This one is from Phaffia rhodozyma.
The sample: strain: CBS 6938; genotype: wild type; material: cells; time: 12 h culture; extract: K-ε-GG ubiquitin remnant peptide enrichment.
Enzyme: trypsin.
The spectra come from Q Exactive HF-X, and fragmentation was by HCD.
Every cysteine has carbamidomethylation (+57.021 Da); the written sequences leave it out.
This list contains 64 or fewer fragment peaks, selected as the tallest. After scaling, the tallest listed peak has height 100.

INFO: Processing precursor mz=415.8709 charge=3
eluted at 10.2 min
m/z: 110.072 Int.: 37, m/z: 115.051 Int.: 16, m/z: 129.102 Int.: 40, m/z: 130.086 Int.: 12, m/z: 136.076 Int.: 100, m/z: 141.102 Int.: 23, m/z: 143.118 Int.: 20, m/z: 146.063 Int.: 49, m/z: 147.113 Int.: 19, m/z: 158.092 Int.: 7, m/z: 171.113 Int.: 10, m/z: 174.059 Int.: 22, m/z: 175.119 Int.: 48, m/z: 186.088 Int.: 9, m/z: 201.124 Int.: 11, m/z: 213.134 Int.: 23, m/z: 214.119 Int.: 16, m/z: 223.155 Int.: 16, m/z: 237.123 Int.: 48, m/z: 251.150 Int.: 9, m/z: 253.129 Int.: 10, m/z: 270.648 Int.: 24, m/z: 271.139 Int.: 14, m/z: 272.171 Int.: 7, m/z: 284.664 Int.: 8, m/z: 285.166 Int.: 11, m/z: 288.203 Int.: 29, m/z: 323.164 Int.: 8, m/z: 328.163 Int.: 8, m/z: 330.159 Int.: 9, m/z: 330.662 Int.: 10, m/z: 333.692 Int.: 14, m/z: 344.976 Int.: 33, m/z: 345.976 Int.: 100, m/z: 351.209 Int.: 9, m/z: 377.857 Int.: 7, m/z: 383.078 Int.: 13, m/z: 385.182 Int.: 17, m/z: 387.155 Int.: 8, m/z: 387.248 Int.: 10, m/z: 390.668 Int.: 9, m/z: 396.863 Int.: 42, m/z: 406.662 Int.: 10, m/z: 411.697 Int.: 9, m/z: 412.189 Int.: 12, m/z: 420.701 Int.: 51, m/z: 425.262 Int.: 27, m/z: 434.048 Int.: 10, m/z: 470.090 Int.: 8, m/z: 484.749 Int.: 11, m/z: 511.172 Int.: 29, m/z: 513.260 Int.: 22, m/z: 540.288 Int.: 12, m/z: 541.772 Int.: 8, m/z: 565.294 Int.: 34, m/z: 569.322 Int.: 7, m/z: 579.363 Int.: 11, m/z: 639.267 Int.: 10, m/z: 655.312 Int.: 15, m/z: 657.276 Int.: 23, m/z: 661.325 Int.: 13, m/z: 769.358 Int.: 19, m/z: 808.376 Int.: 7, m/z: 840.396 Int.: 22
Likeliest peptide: YK(+114.04)ANDDHIR
Est. probability: 99%
Mods: a diglycine remnant of ubiquitin on K2
Chemical formula: C52H80N18O18
Calculated monoisotopic mass: 1244.5898 Da
Mass error: +0.9 ppm
Bonds covered: 8 of 8
Protein: Zuotin and related molecular chaperones (DnaJ superfamily), contains DNA-binding domains (A0A0F7SL72)
Protein positions: 119-127
Taxon: Phaffia rhodozyma
Measured neutral mass: 1244.591 Da
Peak annotations:
m/z: 110.072 Int.: 37 (immonium H), m/z: 115.051 Int.: 16 (n/a), m/z: 129.102 Int.: 40 (n/a), m/z: 130.086 Int.: 12 (n/a), m/z: 136.076 Int.: 100 (immonium Y), m/z: 141.102 Int.: 23 (n/a), m/z: 143.118 Int.: 20 (n/a), m/z: 146.063 Int.: 49 (n/a), m/z: 147.113 Int.: 19 (n/a), m/z: 158.092 Int.: 7 (y1-NH3), m/z: 171.113 Int.: 10 (n/a), m/z: 174.059 Int.: 22 (n/a), m/z: 175.119 Int.: 48 (y1), m/z: 186.088 Int.: 9 (n/a), m/z: 201.124 Int.: 11 (n/a), m/z: 213.134 Int.: 23 (y3²⁺), m/z: 214.119 Int.: 16 (n/a), m/z: 223.155 Int.: 16 (n/a), m/z: 237.123 Int.: 48 (n/a), m/z: 251.150 Int.: 9 (n/a), m/z: 253.129 Int.: 10 (n/a), m/z: 270.648 Int.: 24 (y4²⁺), m/z: 271.139 Int.: 14 (n/a), m/z: 272.171 Int.: 7 (n/a), m/z: 284.664 Int.: 8 (n/a), m/z: 285.166 Int.: 11 (n/a), m/z: 288.203 Int.: 29 (y2), m/z: 323.164 Int.: 8 (n/a), m/z: 328.163 Int.: 8 (y5²⁺), m/z: 330.159 Int.: 9 (n/a), m/z: 330.662 Int.: 10 (n/a), m/z: 333.692 Int.: 14 (n/a), m/z: 344.976 Int.: 33 (n/a), m/z: 345.976 Int.: 100 (n/a), m/z: 351.209 Int.: 9 (n/a), m/z: 377.857 Int.: 7 (n/a), m/z: 383.078 Int.: 13 (n/a), m/z: 385.182 Int.: 17 (y6²⁺), m/z: 387.155 Int.: 8 (n/a), m/z: 387.248 Int.: 10 (n/a), m/z: 390.668 Int.: 9 (n/a), m/z: 396.863 Int.: 42 (n/a), m/z: 406.662 Int.: 10 (n/a), m/z: 411.697 Int.: 9 (y7-H2O²⁺), m/z: 412.189 Int.: 12 (y7-NH3²⁺), m/z: 420.701 Int.: 51 (y7²⁺), m/z: 425.262 Int.: 27 (y3), m/z: 434.048 Int.: 10 (n/a), m/z: 470.090 Int.: 8 (n/a), m/z: 484.749 Int.: 11 (n/a), m/z: 511.172 Int.: 29 (n/a), m/z: 513.260 Int.: 22 (n/a), m/z: 540.288 Int.: 12 (y4), m/z: 541.772 Int.: 8 (y8²⁺), m/z: 565.294 Int.: 34 (n/a), m/z: 569.322 Int.: 7 (n/a), m/z: 579.363 Int.: 11 (n/a), m/z: 639.267 Int.: 10 (n/a), m/z: 655.312 Int.: 15 (y5), m/z: 657.276 Int.: 23 (n/a), m/z: 661.325 Int.: 13 (n/a), m/z: 769.358 Int.: 19 (y6), m/z: 808.376 Int.: 7 (n/a), m/z: 840.396 Int.: 22 (y7)